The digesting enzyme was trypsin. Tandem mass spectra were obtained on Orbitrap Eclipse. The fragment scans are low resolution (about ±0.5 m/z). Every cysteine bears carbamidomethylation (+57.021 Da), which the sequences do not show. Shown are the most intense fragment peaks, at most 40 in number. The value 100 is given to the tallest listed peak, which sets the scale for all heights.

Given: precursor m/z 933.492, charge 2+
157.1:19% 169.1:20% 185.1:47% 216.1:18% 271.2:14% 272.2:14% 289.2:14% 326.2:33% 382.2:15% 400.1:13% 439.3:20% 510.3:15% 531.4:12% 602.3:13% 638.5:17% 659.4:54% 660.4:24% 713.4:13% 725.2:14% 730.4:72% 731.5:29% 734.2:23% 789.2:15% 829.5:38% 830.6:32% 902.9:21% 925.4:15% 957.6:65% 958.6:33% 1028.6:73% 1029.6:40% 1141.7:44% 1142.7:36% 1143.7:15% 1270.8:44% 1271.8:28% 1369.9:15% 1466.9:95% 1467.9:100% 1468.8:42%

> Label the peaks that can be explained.
* 157.1 = a2 or y1-H2O
* 185.1 = b2
* 272.2 = b3
* 382.2 = b4-H2O
* 531.4 = y5
* 602.3 = y6
* 659.4 = y7
* 660.4 = y7 13C
* 713.4 = y8-NH3
* 725.2 = y15-H2O^2
* 730.4 = y8
* 731.5 = y8 13C
* 734.2 = y15^2
* 789.2 = y16-H2O^2
* 829.5 = y9
* 925.4 = prec-NH3^2
* 957.6 = y10
* 958.6 = y10 13C
* 1028.6 = y11
* 1029.6 = y11 13C
* 1141.7 = y12
* 1142.7 = y12 13C
* 1270.8 = y13
* 1271.8 = y13 13C
* 1369.9 = y14
* 1466.9 = y15
* 1467.9 = y15 13C

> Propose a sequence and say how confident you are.
LASQPVELAQVAGANNGAR
Match probability: 99%